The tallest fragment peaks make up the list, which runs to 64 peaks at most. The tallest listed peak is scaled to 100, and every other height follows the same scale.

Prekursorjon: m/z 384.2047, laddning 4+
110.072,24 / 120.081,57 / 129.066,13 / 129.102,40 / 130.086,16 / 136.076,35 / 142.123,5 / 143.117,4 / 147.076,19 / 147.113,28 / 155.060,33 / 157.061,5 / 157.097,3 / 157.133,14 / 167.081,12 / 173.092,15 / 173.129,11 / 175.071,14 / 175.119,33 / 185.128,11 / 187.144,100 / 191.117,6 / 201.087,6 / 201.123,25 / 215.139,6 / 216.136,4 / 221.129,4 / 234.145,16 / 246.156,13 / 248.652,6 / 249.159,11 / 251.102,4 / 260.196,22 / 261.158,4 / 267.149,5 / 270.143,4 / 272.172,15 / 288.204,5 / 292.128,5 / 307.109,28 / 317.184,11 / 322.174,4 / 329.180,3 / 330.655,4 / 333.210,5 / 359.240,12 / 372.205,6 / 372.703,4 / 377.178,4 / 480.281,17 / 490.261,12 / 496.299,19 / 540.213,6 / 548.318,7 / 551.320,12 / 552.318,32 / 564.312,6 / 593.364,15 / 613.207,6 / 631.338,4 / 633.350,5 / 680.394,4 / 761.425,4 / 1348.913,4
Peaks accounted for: 175.119 is y1+ +R, 246.156 is y2+ +A, 359.240 is y3+ +I, 496.299 is y4+ +H, 248.652 is y4++, 633.350 is y5+ +H, 317.184 is y5++, 761.425 is y6+ +Q, 185.128 is b2+ +LA, 372.703 is y6-NH3++, 157.133 is a2+, 110.072 is imm(H)
Sequence: LAEMNTIQHHIAR (0.99)
Molecular formula: C65H108N22O19S; Theoretical neutral mass: 1532.7882 Da; Precursor mass error: +1.0 ppm; Intensity explained: 17%; Backbone bonds with an ion: 7 of 12; Source protein: Acyl-CoA dehydrogenase family member 11 (TRIADDRAFT_22230, B3RRY6); Observed mass: 1532.790 Da; Residues whose order the peaks leave open: L1-A2, E3-I7

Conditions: Sample origin: Trichoplax sp. H2. Metaproteomics of whole Trichoplax H2 animals hosting two intracellular bacterial symbionts. Pooled samples of 10 or 30 individuals were analysed to characterise symbiont physiology. No experimental contrast between conditions is designed. Conditions of this sample: material: whole animals. For digestion, trypsin was used. Acquired on Q Exactive with HCD.